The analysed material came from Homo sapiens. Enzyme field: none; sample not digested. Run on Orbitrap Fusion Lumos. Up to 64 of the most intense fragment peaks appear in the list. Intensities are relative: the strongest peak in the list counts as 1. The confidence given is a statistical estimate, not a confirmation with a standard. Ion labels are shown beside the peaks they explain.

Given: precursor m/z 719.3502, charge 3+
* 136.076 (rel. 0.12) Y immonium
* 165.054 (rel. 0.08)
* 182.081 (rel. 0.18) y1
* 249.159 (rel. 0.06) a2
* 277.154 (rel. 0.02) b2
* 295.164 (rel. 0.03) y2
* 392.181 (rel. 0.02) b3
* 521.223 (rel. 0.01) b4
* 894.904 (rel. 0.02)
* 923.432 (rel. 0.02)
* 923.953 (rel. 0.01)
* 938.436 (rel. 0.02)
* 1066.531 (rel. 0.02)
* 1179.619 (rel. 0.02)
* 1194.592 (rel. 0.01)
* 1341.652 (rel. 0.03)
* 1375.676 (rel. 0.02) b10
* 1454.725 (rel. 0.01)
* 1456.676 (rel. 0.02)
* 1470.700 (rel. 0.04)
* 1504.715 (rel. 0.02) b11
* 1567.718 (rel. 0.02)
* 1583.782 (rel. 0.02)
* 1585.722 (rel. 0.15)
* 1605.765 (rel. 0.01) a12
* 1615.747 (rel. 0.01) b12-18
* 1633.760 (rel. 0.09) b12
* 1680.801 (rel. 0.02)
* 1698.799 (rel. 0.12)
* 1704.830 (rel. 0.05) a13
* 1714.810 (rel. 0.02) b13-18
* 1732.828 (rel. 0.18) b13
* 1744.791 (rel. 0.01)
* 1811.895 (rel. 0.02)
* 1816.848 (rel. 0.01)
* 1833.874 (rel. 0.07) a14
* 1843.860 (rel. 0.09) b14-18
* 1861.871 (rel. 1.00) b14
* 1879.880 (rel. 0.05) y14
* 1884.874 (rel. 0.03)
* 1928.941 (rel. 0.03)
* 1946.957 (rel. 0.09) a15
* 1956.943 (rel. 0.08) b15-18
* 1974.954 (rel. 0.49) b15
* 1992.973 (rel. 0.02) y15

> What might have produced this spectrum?
YLDEFQKKWHEEVEIY
Probability correct: 0.99

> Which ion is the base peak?
Assignment for m/z 1861.871: b14, i.e. the first 14 residues (YLDEFQKKWHEEVE), charge 1+.

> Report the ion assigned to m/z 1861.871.
At m/z 1861.871 the ion is b14, which denotes the first 14 residues (YLDEFQKKWHEEVE), charge 1+.